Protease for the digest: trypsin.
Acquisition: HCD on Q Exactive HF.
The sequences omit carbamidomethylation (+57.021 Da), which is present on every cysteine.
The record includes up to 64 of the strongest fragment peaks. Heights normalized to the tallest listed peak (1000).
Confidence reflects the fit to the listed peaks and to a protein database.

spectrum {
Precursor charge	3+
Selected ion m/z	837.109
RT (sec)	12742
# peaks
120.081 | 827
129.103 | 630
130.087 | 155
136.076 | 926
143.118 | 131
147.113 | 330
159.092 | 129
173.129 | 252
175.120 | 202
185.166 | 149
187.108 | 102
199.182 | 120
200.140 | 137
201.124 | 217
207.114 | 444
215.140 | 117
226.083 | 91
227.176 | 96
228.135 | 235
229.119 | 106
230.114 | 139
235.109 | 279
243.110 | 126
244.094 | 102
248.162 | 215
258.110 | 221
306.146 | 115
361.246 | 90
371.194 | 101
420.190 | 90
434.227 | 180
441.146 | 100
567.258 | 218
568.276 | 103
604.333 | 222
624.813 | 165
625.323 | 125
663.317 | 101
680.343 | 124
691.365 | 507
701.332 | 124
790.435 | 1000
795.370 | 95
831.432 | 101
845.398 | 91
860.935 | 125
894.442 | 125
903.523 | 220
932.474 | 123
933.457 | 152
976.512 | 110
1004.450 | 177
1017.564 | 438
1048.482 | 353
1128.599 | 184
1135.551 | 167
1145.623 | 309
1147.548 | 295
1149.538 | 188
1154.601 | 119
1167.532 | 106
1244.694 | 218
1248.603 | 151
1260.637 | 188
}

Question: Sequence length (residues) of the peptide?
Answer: The peptide is 23 residues long.

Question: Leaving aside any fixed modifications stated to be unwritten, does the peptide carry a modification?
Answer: The answer is no.

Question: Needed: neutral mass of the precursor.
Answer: With 1.00728 as the proton mass, (m/z − 1.00728) × 3 = 2508.305 Da.

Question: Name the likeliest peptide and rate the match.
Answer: {"SFANFIDVNGTVVQNIVSNEITK": 0.99}

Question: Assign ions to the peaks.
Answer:
| m/z | ion |
|---|---|
| 120.08 | imm F |
| 129.10 | y1-H2O |
| 130.09 | y1-NH3 |
| 147.11 | y1 |
| 173.13 | TV-CO internal |
| 187.11 | VS internal |
| 200.14 | VQ-CO internal |
| 201.12 | TV internal |
| 207.11 | a2 |
| 215.14 | IT internal |
| 226.08 | NE-H2O internal |
| 228.14 | VQ internal |
| 229.12 | ID internal |
| 235.11 | b2 |
| 243.11 | QN internal |
| 244.09 | NE internal |
| 248.16 | y2 |
| 306.15 | b3 |
| 361.25 | y3 |
| 420.19 | b4 |
| 567.26 | b5 |
| 604.33 | y5 |
| 663.32 | b6-NH3 |
| 680.34 | b6 |
| 691.37 | y6 |
| 790.44 | y7 |
| 795.37 | b7 |
| 831.43 | p-NH3 3+ |
| 894.44 | b8 |
| 903.52 | y8 |
| 1017.56 | y9 |
| 1048.48 | b10-NH3 |
| 1128.60 | y10-NH3 |
| 1145.62 | y10 |
| 1244.69 | y11 |
| 1248.60 | b12-NH3 |

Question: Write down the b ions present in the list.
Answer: b2, b3, b4, b5, b6, b7 and b8.

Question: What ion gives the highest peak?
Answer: The ion observed at m/z 790.435 is y7. It represents the last 7 residues (VSNEITK), charge 1+.

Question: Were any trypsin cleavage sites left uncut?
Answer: None.